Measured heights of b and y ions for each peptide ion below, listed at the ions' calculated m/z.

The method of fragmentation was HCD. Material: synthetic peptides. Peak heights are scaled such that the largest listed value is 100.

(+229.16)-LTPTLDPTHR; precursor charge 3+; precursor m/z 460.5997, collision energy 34
-----
[175.119 32] y(1)
[207.116 1] y(3)++
[255.643 33] y(4)++
[312.178 7] y(2)
[313.156 5] y(5)++
[343.254 17] b(1)
[413.226 18] y(3)
[444.302 48] b(2)
[510.278 100] y(4)
[625.305 14] y(5)
[642.402 35] b(4)
[738.389 5] y(6)
[755.486 3] b(5)
[839.437 1] y(7)
[870.513 7] b(6)
-----

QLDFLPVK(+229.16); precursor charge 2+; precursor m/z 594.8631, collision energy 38
-----
[242.150 9] b(2)
[357.177 10] b(3)
[376.276 33] y(1)
[475.344 7] y(2)
[504.245 4] b(4)
[572.397 100] y(3)
[685.481 10] y(4)
[832.549 4] y(5)
[947.576 5] y(6)
-----

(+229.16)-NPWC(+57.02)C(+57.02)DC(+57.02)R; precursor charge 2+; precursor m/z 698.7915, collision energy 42
-----
[175.119 28] y(1)
[335.150 100] y(2)
[344.213 72] b(1)
[441.266 13] b(2)
[450.177 6] y(3)
[610.207 8] y(4)
[627.345 12] b(3)
[770.238 11] y(5)
[956.317 8] y(6)
[1053.370 23] y(7)
[1062.433 6] b(6)
-----

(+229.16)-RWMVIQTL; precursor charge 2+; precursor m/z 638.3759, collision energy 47
-----
[132.102 83] y(1)
[233.150 36] y(2)
[386.271 93] b(1)
[401.733 62] b(4)++
[458.275 31] b(5)++
[522.305 15] b(6)++
[572.351 23] b(2)
[703.391 100] b(3)
[704.401 23] y(6)
[802.460 80] b(4)
[915.544 23] b(5)
-----

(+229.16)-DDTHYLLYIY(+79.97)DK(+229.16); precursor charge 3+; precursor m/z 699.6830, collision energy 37
-----
[345.197 3] b(1)
[349.669 100] b(4)++
[376.276 44] y(1)
[424.212 8] y(4)++
[431.201 96] b(5)++
[460.224 15] b(2)
[487.743 53] b(6)++
[491.303 16] y(2)
[505.743 5] y(5)++
[544.285 16] b(7)++
[561.272 23] b(3)
[562.286 4] y(6)++
[625.816 2] b(8)++
[698.331 44] b(4)
[734.332 41] y(3)
[847.416 23] y(4)
[861.394 9] b(5)
[974.478 7] b(6)
[1010.480 25] y(5)
[1087.562 3] b(7)
[1123.564 8] y(6)
[1236.648 3] y(7)
-----